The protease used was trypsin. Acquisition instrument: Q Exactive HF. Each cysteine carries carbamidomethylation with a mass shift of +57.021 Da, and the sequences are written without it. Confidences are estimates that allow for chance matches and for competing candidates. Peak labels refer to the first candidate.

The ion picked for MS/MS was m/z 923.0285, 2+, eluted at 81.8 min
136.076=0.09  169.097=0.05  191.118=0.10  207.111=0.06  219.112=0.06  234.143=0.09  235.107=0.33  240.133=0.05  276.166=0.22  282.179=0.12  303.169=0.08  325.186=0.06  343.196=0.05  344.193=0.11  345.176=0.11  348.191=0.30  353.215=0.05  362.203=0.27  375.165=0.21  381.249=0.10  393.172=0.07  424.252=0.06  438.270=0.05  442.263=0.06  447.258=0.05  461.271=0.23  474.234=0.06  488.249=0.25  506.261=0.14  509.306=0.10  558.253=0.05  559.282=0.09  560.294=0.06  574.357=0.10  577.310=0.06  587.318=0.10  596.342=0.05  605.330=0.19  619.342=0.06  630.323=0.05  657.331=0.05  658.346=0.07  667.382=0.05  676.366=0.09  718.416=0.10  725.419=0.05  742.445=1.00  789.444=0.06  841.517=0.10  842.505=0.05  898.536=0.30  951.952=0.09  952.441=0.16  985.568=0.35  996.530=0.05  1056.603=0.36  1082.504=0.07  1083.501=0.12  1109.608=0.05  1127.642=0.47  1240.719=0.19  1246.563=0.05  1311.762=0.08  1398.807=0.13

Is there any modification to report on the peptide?
Modifications to report: none.

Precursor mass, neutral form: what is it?
Computed: 1844.042 Da. Method: (m/z − 1.00728) × 2.

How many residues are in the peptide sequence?
Peptide length = 19 residues.

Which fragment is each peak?
136.076 -> Y immonium | 169.097 -> PA internal | 207.111 -> a(2) | 234.143 -> y(2) | 235.107 -> b(2) | 282.179 -> PAL internal | 325.186 -> GVPA internal | 343.196 -> SAIA internal | 344.193 -> y(3)-H2O | 345.176 -> y(3)-NH3 | 348.191 -> b(3) | 362.203 -> y(3) | 381.249 -> VPAL internal | 447.258 -> b(4) | 461.271 -> y(4) | 509.306 -> PALVQ internal | 574.357 -> y(5) | 587.318 -> b(6)-H2O | 596.342 -> PALVQS internal | 605.330 -> b(6) | 718.416 -> b(7) | 725.419 -> y(7)-NH3 | 742.445 -> y(7) | 789.444 -> b(8) | 841.517 -> y(8) | 898.536 -> y(9) | 985.568 -> y(10) | 1056.603 -> y(11) | 1127.642 -> y(12) | 1240.719 -> y(13) | 1311.762 -> y(14) | 1398.807 -> y(15)

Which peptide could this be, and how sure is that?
{"YAIVSAIAASGVPALVQSK": "99%"}

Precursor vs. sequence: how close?
The expected m/z is 923.0277, making the error +0.9 ppm.

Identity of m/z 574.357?
Peak at m/z 574.357, assigned y(5): the last 5 residues (LVQSK), charge 1+.

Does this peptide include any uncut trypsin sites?
No, none.